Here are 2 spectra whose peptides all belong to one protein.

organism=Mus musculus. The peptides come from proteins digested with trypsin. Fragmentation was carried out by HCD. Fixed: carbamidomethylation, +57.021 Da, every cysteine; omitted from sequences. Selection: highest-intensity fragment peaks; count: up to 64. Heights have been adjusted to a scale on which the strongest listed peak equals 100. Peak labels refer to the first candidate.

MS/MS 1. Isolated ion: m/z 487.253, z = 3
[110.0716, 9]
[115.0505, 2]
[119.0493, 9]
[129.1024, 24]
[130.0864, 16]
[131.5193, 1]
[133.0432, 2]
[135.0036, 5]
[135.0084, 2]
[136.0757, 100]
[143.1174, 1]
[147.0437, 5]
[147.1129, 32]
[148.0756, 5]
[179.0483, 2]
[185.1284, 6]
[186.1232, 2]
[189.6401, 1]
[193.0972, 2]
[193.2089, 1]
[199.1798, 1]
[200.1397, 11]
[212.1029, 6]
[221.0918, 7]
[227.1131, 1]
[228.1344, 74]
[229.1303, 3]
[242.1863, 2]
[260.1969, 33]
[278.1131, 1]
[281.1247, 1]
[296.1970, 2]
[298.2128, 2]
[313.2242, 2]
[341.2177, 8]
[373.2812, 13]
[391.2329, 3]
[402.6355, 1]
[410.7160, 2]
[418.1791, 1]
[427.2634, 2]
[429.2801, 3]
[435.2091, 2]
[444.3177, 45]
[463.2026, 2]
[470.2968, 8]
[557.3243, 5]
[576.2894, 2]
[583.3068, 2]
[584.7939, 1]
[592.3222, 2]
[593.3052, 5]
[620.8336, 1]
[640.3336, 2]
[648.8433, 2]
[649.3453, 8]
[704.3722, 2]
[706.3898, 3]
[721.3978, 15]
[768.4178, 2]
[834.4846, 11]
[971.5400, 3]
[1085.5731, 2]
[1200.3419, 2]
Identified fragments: 147.1129 -> y1; 391.2329 -> y3; 721.3978 -> y6; 834.4846 -> y7; 971.5400 -> y8; 648.8433 -> y12^2; 221.0918 -> b2; 278.1131 -> b3; 129.1024 -> y1-H2O; 130.0864 -> y1-NH3; 704.3722 -> y6-NH3; 583.3068 -> y10-NH3^2; 640.3336 -> y12-NH3^2; 193.0972 -> a2; 212.1029 -> internal GGP; 110.0716 -> Imm-H; 136.0757 -> Imm-Y
Peptide call: YGGPNHISRSPFK (0.99)

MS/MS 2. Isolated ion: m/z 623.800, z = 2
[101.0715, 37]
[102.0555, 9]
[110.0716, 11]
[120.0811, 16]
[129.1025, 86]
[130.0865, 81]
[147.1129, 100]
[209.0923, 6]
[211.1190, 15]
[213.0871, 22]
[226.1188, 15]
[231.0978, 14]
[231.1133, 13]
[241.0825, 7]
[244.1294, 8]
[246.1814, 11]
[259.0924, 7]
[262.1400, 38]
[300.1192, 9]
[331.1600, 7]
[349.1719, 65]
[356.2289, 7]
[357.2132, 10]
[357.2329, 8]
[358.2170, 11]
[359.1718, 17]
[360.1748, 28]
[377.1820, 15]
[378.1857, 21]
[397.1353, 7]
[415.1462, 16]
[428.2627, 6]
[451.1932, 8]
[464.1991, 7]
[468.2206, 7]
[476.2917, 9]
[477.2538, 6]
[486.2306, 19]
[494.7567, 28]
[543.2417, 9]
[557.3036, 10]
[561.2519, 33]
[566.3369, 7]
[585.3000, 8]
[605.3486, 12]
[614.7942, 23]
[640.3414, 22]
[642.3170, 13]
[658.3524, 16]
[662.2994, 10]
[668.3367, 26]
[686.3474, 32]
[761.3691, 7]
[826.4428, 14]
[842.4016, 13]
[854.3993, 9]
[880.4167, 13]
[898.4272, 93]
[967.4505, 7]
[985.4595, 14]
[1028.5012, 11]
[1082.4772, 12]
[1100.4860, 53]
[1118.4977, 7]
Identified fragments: 147.1129 -> y1; 262.1400 -> y2; 349.1719 -> y3; 464.1991 -> y4; 561.2519 -> y5; 662.2994 -> y6; 761.3691 -> y7; 494.7567 -> y9^2; 259.0924 -> b2; 486.2306 -> b4; 585.3000 -> b5; 686.3474 -> b6; 898.4272 -> b8; 985.4595 -> b9; 1100.4860 -> b10; 129.1025 -> y1-H2O; 130.0865 -> y1-NH3; 244.1294 -> y2-H2O; 331.1600 -> y3-H2O; 543.2417 -> y5-H2O; 241.0825 -> b2-H2O; 468.2206 -> b4-H2O; 668.3367 -> b6-H2O; 880.4167 -> b8-H2O; 967.4505 -> b9-H2O; 1082.4772 -> b10-H2O; 102.0555 -> a1; 231.0978 -> a2; 557.3036 -> a5; 658.3524 -> a6; 614.7942 -> p-H2O^2; 213.0871 -> internal PD; 300.1192 -> internal PDS; 415.1462 -> internal PDSD; 428.2627 -> internal ARVT
Peptide call: EEARVTPDSDK (0.99)

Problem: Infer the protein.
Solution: Filamin-B (Flnb, Q80X90).